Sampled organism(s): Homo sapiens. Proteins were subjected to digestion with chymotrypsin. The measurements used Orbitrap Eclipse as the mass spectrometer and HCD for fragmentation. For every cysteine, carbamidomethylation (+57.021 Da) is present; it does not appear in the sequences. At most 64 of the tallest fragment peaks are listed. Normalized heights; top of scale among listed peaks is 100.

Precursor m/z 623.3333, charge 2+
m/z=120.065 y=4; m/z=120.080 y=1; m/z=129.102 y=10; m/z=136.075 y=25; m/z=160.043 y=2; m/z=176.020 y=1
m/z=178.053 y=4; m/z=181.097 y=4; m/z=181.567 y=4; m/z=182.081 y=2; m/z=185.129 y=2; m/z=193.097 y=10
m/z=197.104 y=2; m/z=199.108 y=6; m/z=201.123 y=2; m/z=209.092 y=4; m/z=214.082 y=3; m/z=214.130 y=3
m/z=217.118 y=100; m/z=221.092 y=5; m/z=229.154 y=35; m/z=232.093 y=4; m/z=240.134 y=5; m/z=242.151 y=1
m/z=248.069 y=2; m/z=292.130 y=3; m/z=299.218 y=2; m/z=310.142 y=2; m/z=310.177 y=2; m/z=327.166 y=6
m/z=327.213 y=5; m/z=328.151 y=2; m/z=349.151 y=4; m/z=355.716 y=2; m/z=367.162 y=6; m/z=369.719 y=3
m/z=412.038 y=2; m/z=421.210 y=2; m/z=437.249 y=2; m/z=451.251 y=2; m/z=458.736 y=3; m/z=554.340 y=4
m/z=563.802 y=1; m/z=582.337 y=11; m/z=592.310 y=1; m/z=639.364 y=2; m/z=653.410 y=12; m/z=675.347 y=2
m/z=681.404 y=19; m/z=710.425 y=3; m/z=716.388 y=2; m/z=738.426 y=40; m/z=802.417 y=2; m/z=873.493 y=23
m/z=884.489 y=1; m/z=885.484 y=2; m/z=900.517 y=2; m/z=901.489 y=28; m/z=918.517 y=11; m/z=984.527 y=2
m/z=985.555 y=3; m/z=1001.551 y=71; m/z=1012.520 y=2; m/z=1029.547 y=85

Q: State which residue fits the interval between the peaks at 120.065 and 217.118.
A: The distance between the peaks is 97.053, which fits the residue mass of proline (P), 97.053.

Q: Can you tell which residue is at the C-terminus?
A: T = threonine.

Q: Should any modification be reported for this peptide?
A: Negative.

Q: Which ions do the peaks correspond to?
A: 120.065: y_1; 136.075: Imm-Y; 193.097: GY-CO internal; 197.104: b_2-NH3; 199.108: y_2-H2O; 214.130: b_2; 217.118: y_2; 221.092: GY internal; 292.130: YQ internal; 299.218: a_3; 327.166: y_3-H2O; 327.213: b_3; 328.151: y_3-NH3; 349.151: GYQ internal; 369.719: b_8²⁺; 451.251: b_9²⁺; 554.340: a_6; 563.802: b_11²⁺; 582.337: b_6; 653.410: a_7; 681.404: b_7; 738.426: b_8; 873.493: a_9; 901.489: b_9; 1001.551: a_10; 1012.520: b_10-NH3; 1029.547: b_10

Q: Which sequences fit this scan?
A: GRIPSAVGYQPT
How sure: near certain, 99%

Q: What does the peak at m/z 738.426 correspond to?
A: At m/z 738.426: b_8, corresponding to the first 8 residues (GRIPSAVG), charge 1+.

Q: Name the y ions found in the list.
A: y1 and y2.